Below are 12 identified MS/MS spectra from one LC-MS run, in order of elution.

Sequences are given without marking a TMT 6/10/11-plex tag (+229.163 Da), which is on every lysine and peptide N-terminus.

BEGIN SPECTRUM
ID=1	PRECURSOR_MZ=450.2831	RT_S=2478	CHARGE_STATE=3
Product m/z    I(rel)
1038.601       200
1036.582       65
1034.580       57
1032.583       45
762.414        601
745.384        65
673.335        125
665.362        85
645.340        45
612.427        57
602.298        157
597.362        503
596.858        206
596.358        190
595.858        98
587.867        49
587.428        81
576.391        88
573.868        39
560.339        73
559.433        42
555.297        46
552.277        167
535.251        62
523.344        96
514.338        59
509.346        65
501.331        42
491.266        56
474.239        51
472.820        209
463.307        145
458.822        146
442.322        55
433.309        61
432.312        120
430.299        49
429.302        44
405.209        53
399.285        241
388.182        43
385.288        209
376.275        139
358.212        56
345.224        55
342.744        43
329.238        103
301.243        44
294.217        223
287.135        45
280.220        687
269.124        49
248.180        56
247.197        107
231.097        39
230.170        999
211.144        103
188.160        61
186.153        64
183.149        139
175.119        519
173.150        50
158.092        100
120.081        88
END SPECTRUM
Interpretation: KPIFTER (confidence 99%)
Taxon: Drosophila melanogaster
Fragment matches: [(120.081, "imm(F)"), (158.092, "y1-NH3"), (175.119, "y1"), (230.170, "tag ion"), (287.135, "y2-NH3"), (294.217, "b1^2"), (342.744, "b2^2"), (358.212, "int PIF"), (388.182, "y3-NH3"), (399.285, "b3^2"), (405.209, "y3"), (472.820, "b4^2"), (514.338, "b5-H2O^2"), (523.344, "b5^2"), (535.251, "y4-NH3"), (552.277, "y4"), (559.433, "a1"), (587.428, "b1"), (587.867, "b6^2"), (665.362, "y5"), (745.384, "y6-NH3"), (762.414, "y6")]

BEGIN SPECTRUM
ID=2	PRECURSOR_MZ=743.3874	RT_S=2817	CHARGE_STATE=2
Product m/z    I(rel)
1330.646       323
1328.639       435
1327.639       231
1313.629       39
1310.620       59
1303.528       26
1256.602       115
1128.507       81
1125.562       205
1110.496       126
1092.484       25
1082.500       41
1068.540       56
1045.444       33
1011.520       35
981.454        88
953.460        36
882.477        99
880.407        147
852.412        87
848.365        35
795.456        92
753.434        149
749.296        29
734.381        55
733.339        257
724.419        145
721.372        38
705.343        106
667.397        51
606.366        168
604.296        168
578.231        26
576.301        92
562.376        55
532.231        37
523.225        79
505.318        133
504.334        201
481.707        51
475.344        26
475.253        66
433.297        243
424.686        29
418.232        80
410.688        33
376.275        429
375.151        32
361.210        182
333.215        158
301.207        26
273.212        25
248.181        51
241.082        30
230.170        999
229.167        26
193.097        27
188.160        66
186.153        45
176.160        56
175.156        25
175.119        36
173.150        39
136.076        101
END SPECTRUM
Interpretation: MGGEEFTEK (confidence 99%)
Taxon: Drosophila melanogaster
Fragment matches: [(230.170, "tag ion"), (333.215, "a1"), (361.210, "b1"), (376.275, "y1"), (418.232, "b2"), (475.253, "b3"), (505.318, "y2"), (576.301, "a4"), (604.296, "b4"), (606.366, "y3"), (705.343, "a5"), (733.339, "b5"), (734.381, "prec-H2O^2"), (753.434, "y4"), (852.412, "a6"), (880.407, "b6"), (882.477, "y5"), (953.460, "a7"), (981.454, "b7"), (1011.520, "y6"), (1068.540, "y7"), (1082.500, "a8"), (1092.484, "b8-H2O"), (1110.496, "b8"), (1125.562, "y8")]

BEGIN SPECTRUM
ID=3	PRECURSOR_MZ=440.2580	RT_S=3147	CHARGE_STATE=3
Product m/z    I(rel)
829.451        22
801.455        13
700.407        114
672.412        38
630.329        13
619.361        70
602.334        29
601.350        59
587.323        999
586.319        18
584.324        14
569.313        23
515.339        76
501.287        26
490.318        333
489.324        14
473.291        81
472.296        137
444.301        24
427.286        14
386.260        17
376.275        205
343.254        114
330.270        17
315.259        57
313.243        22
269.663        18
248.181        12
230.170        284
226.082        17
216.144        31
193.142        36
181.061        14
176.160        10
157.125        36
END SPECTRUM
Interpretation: IEDLENK (confidence 99%)
Taxon: Drosophila melanogaster
Fragment matches: [(230.170, "tag ion"), (315.259, "a1"), (343.254, "b1"), (376.275, "y1"), (444.301, "a2"), (472.296, "b2"), (473.291, "y2-NH3"), (490.318, "y2"), (569.313, "b3-H2O"), (587.323, "b3"), (601.350, "y3-H2O"), (602.334, "y3-NH3"), (619.361, "y3"), (672.412, "a4"), (700.407, "b4"), (801.455, "a5"), (829.451, "b5")]

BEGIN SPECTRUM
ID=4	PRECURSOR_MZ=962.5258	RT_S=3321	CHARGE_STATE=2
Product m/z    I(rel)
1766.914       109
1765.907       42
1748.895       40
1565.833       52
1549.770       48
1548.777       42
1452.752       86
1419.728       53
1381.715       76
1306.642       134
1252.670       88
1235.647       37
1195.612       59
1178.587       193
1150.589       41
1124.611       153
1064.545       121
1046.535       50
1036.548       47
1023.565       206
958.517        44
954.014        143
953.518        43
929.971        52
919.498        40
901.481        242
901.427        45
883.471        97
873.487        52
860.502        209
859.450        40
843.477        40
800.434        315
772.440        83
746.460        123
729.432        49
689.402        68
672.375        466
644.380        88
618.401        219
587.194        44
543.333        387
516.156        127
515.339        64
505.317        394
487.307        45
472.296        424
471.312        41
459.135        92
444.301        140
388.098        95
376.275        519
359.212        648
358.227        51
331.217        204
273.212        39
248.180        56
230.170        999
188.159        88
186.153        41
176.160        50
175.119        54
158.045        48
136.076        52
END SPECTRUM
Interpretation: ELAEQTYNQIEK (confidence 99%)
Taxon: Drosophila melanogaster
Fragment matches: [(136.076, "imm(Y)"), (230.170, "tag ion"), (331.217, "a1"), (359.212, "b1"), (376.275, "y1"), (444.301, "a2"), (472.296, "b2"), (487.307, "y2-H2O"), (505.317, "y2"), (515.339, "a3"), (543.333, "b3"), (618.401, "y3"), (644.380, "a4"), (672.375, "b4"), (729.432, "y4-NH3"), (746.460, "y4"), (772.440, "a5"), (800.434, "b5"), (843.477, "y5-NH3"), (860.502, "y5"), (873.487, "a6"), (883.471, "b6-H2O"), (901.481, "b6"), (953.518, "prec-H2O^2"), (954.014, "prec-NH3^2"), (1023.565, "y6"), (1036.548, "a7"), (1046.535, "b7-H2O"), (1064.545, "b7"), (1124.611, "y7"), (1150.589, "a8"), (1178.587, "b8"), (1235.647, "y8-NH3"), (1252.670, "y8"), (1306.642, "b9"), (1381.715, "y9"), (1419.728, "b10"), (1452.752, "y10"), (1548.777, "b11"), (1549.770, "b11 iso1"), (1565.833, "y11")]

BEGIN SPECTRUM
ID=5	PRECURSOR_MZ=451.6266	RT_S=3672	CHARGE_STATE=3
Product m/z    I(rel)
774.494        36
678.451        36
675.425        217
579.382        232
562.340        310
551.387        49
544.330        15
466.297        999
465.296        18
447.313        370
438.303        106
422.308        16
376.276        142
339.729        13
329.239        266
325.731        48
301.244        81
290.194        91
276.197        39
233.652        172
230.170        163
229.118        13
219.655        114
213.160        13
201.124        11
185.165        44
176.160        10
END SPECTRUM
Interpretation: VHLVLDAK (confidence 99%)
Fragment matches: [(185.165, "int LV-CO"), (201.124, "int LD-CO"), (213.160, "int LV"), (229.118, "int LD"), (230.170, "tag ion"), (233.652, "b2^2"), (290.194, "b3^2"), (301.244, "a1"), (329.239, "b1"), (339.729, "b4^2"), (376.276, "y1"), (438.303, "a2"), (447.313, "y2"), (466.297, "b2"), (544.330, "y3-H2O"), (551.387, "a3"), (562.340, "y3"), (579.382, "b3"), (675.425, "y4"), (678.451, "b4"), (774.494, "y5")]

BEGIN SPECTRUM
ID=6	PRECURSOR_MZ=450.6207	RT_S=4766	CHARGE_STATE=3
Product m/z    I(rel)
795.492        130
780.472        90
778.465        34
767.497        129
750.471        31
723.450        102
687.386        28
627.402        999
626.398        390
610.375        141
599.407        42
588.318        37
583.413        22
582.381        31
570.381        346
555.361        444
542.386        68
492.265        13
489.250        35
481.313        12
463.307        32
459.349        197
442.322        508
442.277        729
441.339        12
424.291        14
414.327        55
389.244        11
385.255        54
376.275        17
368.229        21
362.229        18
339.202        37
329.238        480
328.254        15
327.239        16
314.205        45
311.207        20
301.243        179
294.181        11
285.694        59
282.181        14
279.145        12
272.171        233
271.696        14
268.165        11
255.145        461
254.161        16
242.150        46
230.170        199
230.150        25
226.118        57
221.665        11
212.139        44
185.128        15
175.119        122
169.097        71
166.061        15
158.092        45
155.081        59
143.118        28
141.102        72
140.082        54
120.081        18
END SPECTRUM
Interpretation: VLQGPALGIPR (confidence 99%)
Taxon: Drosophila melanogaster
Fragment matches: [(141.102, "int PA-CO"), (155.081, "int GP"), (158.092, "y1-NH3"), (169.097, "int PA"), (175.119, "y1"), (185.128, "int AL"), (226.118, "int GPA"), (230.170, "tag ion"), (242.150, "int LQ"), (254.161, "y2-H2O"), (255.145, "y2-NH3"), (268.165, "int GIP"), (272.171, "y2"), (282.181, "int PAL"), (301.243, "a1"), (329.238, "b1"), (339.202, "int GPAL"), (362.229, "y7^2"), (368.229, "y3-NH3"), (385.255, "y3"), (414.327, "a2"), (442.277, "y4"), (442.322, "b2"), (542.386, "a3"), (555.361, "y5"), (570.381, "b3"), (599.407, "a4"), (610.375, "b4-NH3"), (626.398, "y6"), (627.402, "b4"), (723.450, "y7"), (767.497, "a6"), (778.465, "b6-NH3"), (780.472, "y8"), (795.492, "b6")]

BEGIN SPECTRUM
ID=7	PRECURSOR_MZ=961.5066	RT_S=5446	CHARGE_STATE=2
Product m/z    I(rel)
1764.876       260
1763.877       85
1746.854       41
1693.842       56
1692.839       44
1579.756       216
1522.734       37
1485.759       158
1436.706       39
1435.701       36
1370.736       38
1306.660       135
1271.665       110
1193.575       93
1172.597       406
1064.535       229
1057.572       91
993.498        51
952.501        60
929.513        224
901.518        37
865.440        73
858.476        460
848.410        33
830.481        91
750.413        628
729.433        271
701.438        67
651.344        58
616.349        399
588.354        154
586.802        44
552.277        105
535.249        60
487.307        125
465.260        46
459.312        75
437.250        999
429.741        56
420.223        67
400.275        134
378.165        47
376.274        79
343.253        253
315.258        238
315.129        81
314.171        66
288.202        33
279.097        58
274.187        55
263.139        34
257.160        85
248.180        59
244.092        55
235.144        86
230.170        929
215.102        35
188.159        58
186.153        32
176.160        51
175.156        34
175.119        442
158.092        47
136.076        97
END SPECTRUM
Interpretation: LGSELEAQDVVDYVR (confidence 99%)
Fragment matches: [(136.076, "imm(Y)"), (158.092, "y1-NH3"), (175.119, "y1"), (215.102, "int DV"), (230.170, "tag ion"), (235.144, "int YV-CO"), (244.092, "int QD"), (257.160, "y2-NH3"), (263.139, "int YV"), (274.187, "y2"), (279.097, "int DY"), (314.171, "int LEA"), (315.129, "int AQD"), (315.258, "a1"), (343.253, "b1"), (378.165, "int VDY"), (400.275, "b2"), (420.223, "y3-NH3"), (437.250, "y3"), (459.312, "a3"), (487.307, "b3"), (535.249, "y4-NH3"), (552.277, "y4"), (588.354, "a4"), (616.349, "b4"), (651.344, "y5"), (701.438, "a5"), (729.433, "b5"), (750.413, "y6"), (830.481, "a6"), (848.410, "y7-NH3"), (858.476, "b6"), (865.440, "y7"), (901.518, "a7"), (929.513, "b7"), (952.501, "prec-H2O^2"), (993.498, "y8"), (1057.572, "b8"), (1064.535, "y9"), (1172.597, "b9"), (1193.575, "y10"), (1271.665, "b10"), (1306.660, "y11"), (1370.736, "b11"), (1435.701, "y12"), (1436.706, "y12 iso1"), (1485.759, "b12"), (1522.734, "y13"), (1579.756, "y14")]

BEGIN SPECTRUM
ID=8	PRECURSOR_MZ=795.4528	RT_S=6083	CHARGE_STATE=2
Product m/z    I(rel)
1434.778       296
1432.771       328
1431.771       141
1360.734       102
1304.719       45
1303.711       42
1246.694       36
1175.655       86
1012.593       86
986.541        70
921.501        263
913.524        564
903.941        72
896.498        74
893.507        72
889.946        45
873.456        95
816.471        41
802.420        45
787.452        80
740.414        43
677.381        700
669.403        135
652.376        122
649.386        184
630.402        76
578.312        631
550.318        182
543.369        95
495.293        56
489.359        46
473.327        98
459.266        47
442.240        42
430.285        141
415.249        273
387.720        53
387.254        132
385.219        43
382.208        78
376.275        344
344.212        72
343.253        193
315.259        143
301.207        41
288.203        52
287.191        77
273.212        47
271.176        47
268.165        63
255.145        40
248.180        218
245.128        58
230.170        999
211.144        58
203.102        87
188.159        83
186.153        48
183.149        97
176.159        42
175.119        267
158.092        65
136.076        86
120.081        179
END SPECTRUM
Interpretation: GGAYVPFPIGNIR (confidence 99%)
Taxon: Drosophila melanogaster
Fragment matches: [(120.081, "imm(F)"), (136.076, "imm(Y)"), (158.092, "y1-NH3"), (175.119, "y1"), (183.149, "int PI-CO"), (211.144, "int PI"), (230.170, "tag ion"), (245.128, "int PF"), (268.165, "int PIG"), (271.176, "y2-NH3"), (287.191, "b1"), (288.203, "y2"), (344.212, "b2"), (382.208, "int PIGN"), (385.219, "y3-NH3"), (387.254, "a3"), (415.249, "b3"), (442.240, "y4-NH3"), (459.266, "y4"), (495.293, "int PIGNI"), (550.318, "a4"), (578.312, "b4"), (649.386, "a5"), (652.376, "y6-NH3"), (669.403, "y6"), (677.381, "b5"), (816.471, "y7"), (893.507, "a7"), (896.498, "y8-NH3"), (913.524, "y8"), (921.501, "b7"), (1012.593, "y9"), (1175.655, "y10"), (1246.694, "y11"), (1303.711, "y12"), (1304.719, "y12 iso1")]

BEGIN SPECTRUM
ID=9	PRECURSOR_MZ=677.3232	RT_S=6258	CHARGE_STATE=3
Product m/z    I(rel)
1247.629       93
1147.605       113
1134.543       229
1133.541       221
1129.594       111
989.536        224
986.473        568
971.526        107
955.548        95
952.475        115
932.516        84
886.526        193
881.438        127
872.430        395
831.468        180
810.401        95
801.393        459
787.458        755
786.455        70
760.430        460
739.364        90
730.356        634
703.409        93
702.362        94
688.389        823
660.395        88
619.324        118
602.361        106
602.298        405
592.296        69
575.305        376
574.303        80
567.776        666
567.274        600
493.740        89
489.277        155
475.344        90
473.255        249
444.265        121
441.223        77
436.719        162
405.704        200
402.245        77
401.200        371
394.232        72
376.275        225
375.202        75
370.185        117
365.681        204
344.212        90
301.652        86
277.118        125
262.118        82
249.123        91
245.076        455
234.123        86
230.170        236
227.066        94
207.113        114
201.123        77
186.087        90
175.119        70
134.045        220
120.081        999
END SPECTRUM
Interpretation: NEEQAANFLLSSSFED (confidence 99%)
Taxon: Drosophila melanogaster
Fragment matches: [(120.081, "imm(F)"), (134.045, "y1"), (230.170, "tag ion"), (245.076, "y2-H2O"), (344.212, "b1"), (375.202, "int NFL"), (473.255, "b2"), (574.303, "a3"), (602.298, "b3"), (702.362, "a4"), (730.356, "b4"), (801.393, "b5"), (872.430, "b6"), (986.473, "b7"), (1133.541, "b8"), (1134.543, "b8 iso1")]

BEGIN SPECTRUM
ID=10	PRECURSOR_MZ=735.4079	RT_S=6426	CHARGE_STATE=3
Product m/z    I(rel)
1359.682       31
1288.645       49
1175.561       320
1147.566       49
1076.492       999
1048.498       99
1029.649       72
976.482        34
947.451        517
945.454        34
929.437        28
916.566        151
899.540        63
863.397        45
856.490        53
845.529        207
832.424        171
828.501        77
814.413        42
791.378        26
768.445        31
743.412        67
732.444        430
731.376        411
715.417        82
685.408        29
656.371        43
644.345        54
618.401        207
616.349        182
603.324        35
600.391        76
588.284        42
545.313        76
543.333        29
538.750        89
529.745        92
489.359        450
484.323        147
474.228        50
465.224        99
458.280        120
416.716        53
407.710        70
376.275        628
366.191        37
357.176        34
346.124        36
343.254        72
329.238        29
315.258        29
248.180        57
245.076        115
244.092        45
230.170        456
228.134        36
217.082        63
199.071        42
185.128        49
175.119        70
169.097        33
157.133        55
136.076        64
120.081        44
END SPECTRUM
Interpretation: LDSADTDEVLALNELK (confidence 99%)
Fragment matches: [(157.133, "int LA-CO"), (185.128, "int LA"), (199.071, "int DT-H2O"), (217.082, "int DT"), (228.134, "int LN"), (230.170, "tag ion"), (244.092, "int NE"), (245.076, "int DE"), (315.258, "a1"), (343.254, "b1"), (346.124, "int TDE"), (357.176, "int LNE"), (376.275, "y1"), (458.280, "b2"), (489.359, "y2"), (545.313, "b3"), (600.391, "y3-H2O"), (616.349, "b4"), (618.401, "y3"), (715.417, "y4-NH3"), (731.376, "b5"), (732.444, "y4"), (814.413, "b6-H2O"), (828.501, "y5-NH3"), (832.424, "b6"), (845.529, "y5"), (899.540, "y6-NH3"), (916.566, "y6"), (929.437, "b7-H2O"), (947.451, "b7"), (1029.649, "y7"), (1048.498, "a8"), (1076.492, "b8"), (1147.566, "a9"), (1175.561, "b9"), (1288.645, "b10"), (1359.682, "b11")]

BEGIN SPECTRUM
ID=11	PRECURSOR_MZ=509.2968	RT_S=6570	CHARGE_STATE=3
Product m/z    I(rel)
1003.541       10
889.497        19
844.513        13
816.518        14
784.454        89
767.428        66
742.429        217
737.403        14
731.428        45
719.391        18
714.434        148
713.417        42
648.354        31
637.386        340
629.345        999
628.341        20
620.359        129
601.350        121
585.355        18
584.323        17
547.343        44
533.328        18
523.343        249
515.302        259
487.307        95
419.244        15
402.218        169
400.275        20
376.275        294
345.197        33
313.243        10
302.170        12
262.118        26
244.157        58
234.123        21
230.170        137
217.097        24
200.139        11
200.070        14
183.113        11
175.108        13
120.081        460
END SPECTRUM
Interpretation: DGINIFNFK (confidence 99%)
Fragment matches: [(120.081, "imm(F)"), (230.170, "tag ion"), (234.123, "int FN-CO"), (262.118, "int FN"), (345.197, "b1"), (376.275, "y1"), (402.218, "b2"), (487.307, "a3"), (515.302, "b3"), (523.343, "y2"), (601.350, "a4"), (620.359, "y3-NH3"), (629.345, "b4"), (637.386, "y3"), (714.434, "a5"), (742.429, "b5"), (767.428, "y4-NH3"), (784.454, "y4"), (889.497, "b6"), (1003.541, "b7")]

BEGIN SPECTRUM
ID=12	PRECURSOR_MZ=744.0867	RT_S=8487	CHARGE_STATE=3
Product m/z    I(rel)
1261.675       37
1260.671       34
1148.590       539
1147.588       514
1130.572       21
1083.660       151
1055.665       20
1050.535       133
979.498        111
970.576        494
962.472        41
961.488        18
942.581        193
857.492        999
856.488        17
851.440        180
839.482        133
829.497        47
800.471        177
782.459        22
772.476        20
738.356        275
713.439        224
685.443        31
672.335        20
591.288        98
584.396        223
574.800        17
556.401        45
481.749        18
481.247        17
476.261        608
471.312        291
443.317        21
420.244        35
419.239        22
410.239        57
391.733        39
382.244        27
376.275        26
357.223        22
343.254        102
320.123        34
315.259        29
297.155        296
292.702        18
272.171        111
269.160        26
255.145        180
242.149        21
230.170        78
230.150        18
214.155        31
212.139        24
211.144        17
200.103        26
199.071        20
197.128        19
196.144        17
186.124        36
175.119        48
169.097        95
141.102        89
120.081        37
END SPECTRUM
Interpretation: LQLESGILPAQIFDGFPR (confidence 99%)
Taxon: Drosophila melanogaster
Fragment matches: [(120.081, "imm(F)"), (141.102, "int PA-CO"), (169.097, "int PA"), (175.119, "y1"), (200.103, "int AQ"), (211.144, "int LP"), (214.155, "int QL-CO"), (230.170, "tag ion"), (242.149, "int QL"), (255.145, "y2-NH3"), (272.171, "y2"), (297.155, "int PAQ"), (315.259, "a1"), (320.123, "int FDG"), (343.254, "b1"), (410.239, "int LPAQ"), (419.239, "y3"), (443.317, "a2"), (471.312, "b2"), (476.261, "y4"), (481.247, "y8-H2O^2"), (481.749, "y8-H2O^2 iso1"), (556.401, "a3"), (584.396, "b3"), (591.288, "y5"), (672.335, "int PAQIFD"), (685.443, "a4"), (713.439, "b4"), (738.356, "y6"), (772.476, "a5"), (782.459, "b5-H2O"), (800.471, "b5"), (829.497, "a6"), (839.482, "b6-H2O"), (851.440, "y7"), (857.492, "b6"), (942.581, "a7"), (961.488, "y8-H2O"), (962.472, "y8-NH3"), (970.576, "b7"), (979.498, "y8"), (1050.535, "y9"), (1055.665, "a8"), (1083.660, "b8"), (1147.588, "y10"), (1148.590, "y10 iso1"), (1260.671, "y11"), (1261.675, "y11 iso1")]

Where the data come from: Sampled organism(s): Drosophila melanogaster. Sample details: run type: fraction series; strain: w1118; material: thorax (skeletal muscle), male; mixed conditions: age 1 week and 8 weeks; fraction: 7. For digestion, trypsin was used. Peptides were fragmented with HCD and the spectra were recorded on Orbitrap Fusion.